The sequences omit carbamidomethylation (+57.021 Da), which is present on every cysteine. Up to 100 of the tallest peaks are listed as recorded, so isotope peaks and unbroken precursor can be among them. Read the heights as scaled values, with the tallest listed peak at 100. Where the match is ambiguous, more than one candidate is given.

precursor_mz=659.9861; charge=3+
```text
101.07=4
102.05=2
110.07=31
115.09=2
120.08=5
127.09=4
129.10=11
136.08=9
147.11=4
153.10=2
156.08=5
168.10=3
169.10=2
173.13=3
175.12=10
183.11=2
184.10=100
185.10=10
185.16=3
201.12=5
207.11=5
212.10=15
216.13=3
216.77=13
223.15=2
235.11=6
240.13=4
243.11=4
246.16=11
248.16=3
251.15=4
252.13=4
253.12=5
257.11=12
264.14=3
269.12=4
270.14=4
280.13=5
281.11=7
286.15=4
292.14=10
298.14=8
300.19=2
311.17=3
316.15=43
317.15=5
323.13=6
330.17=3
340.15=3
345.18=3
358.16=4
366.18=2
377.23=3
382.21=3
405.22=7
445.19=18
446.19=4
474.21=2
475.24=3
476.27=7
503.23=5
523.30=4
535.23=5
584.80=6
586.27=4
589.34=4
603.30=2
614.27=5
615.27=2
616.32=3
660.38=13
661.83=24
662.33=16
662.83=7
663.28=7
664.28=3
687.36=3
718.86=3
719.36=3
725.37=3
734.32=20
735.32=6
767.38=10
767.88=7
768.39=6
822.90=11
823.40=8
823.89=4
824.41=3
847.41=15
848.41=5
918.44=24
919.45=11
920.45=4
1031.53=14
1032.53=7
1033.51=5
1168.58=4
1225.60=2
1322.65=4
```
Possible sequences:
1. SK[Succinyl]EPNPGHLAIAQCEAR, 99%
PTMs: succinylation on K2; Elemental formula: C82H132N26O29S; Matched intensity: 56%; Bonds covered: 13 of 16; From protein: NAD-dependent protein deacylase sirtuin-5, mitochondrial (Sirt5, Q8K2C6); Neutral mass: 1976.936 Da
What each peak is: imm(Q) = 101.07, imm(E) = 102.05, imm(H) = 110.07, y1+ = 175.12, internal PN = 212.10, internal HL-CO = 223.15, y2+ = 246.16, internal HL = 251.15, internal NPG = 269.12, internal PGH = 292.14, b2-H2O+ = 298.14, b2+ = 316.15, b2+ iso1 = 317.15, internal K[Succinyl]E-CO = 330.17, internal K[Succinyl]E-H2O = 340.15, internal K[Succinyl]E = 358.16, internal PNPG = 366.18, internal PGHL = 405.22, b3+ = 445.19, b3+ iso1 = 446.19, b8++ = 474.21, internal PNPGH = 503.23, y4+ = 535.23, y10++ = 584.80, internal PNPGHL = 616.32, y12++ = 661.83, y12++ iso1 = 662.33, y12++ iso2 = 662.83, y13++ = 718.86, y13++ iso1 = 719.36, y6+ = 734.32, y6+ iso1 = 735.32, y14++ = 767.38, y14++ iso1 = 767.88, y14++ iso2 = 768.39, y15-H2O++ = 822.90, y15-H2O++ iso1 = 823.40, y15-H2O++ iso2 = 823.89, y7+ = 847.41, y7+ iso1 = 848.41, y8+ = 918.44, y8+ iso1 = 919.45, y8+ iso2 = 920.45, y9+ = 1031.53, y9+ iso1 = 1032.53, y10+ = 1168.58, y11+ = 1225.60, y12+ = 1322.65

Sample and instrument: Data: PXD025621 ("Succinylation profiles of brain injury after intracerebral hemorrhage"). In terms of species, the sample is from Mus musculus. Recorded for this sample: strain: C57BL/6; material: brain tissue; treatment: sham (saline injection); time: 3 days after surgery; extract: succinyllysine-enriched peptides. Proteins were subjected to digestion with trypsin. The spectra come from Q Exactive HF, and fragmentation was by HCD.